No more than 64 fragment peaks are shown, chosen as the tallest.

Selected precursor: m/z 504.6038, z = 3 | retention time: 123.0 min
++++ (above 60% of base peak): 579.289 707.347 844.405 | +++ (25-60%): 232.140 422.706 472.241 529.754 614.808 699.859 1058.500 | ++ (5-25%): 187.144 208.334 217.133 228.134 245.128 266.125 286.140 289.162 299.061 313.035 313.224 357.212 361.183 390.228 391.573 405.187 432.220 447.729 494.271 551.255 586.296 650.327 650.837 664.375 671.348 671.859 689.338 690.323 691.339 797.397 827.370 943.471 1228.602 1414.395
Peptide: IGIGIDVHQFAEGR
Probability: 99%
Modifications: none
Calculated mass: 1510.7892 Da
Mass error: +0.2 ppm
Cleavages seen: 12 of 13
Organism: Chlorobaculum tepidum
Neutral mass: 1510.790 Da
Residues the ladder does not order: G13-R14
Assigned peaks:
228.134,internal-GIG
232.140,y2
266.125,internal-HQ
286.140,internal-GID
361.183,y3
422.706,y7++
432.220,y4
472.241,y8++
529.754,y9++
579.289,y5
586.296,y10++
614.808,y11++
671.348,y12++
689.338,y6-H2O
690.323,y6-NH3
691.339,y13-NH3++
699.859,y13++
707.347,y6
844.405,y7
943.471,y8
1058.500,y9
1228.602,y11

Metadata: Species: Chlorobaculum tepidum TLS. Experimental condition: material: whole cell lysate; time: 20 hours post incubation. Cleaved with trypsin. Which fragmentation method? HCD.